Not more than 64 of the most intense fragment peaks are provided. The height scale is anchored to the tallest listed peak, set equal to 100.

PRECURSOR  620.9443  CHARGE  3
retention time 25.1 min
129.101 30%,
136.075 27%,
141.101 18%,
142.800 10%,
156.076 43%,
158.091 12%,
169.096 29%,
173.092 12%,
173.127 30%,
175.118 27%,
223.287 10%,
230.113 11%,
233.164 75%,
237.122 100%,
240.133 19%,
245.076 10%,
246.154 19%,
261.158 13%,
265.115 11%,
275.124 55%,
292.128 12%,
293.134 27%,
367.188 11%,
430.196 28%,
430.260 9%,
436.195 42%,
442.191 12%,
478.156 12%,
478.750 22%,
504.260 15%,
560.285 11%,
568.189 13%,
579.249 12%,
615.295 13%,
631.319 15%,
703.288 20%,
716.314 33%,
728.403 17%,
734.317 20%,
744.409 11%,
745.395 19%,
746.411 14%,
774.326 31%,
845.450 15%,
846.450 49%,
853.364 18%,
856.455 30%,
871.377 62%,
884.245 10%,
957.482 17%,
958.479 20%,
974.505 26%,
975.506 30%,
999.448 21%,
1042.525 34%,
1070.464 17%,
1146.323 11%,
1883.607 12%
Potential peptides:
* FLQGDETAGAPAASDHHH [0.99]
Mass error: -4.1 ppm
Share of listed intensity explained: 37%
Bonds covered: 9 of 17
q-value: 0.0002
Protein's organism: Nitrospira moscoviensis
Residues whose order the peaks leave open: F1-L2, Q3-T7, G9-A10, A13-D15
Ions assigned:
mz,ion
156.076,y1
293.134,y2
430.196,y3
703.288,y6
774.326,y7
871.377,y8
436.195,y8++
999.448,y10
1070.464,y11
261.158,b2
275.124,y2-H2O
853.364,y8-H2O
233.164,a2
230.113,int. TAG
240.133,int. APA
442.191,int. PAASD
579.249,int. PAASDH

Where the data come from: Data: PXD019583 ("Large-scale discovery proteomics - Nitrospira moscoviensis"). Sampled organism(s): Nitrospira moscoviensis. Recorded for this sample: run type: fraction series; strain: M-1; genome: NZ_CP011801.1; material: cells; medium: NOB mineral salts medium with nitrite; setting: membrane bioreactor, steady state; extract: soluble protein fraction, high pH reversed-phase fractionated; fraction: high pH fraction 2. The proteins underwent trypsin digestion. The instrument used was Q Exactive.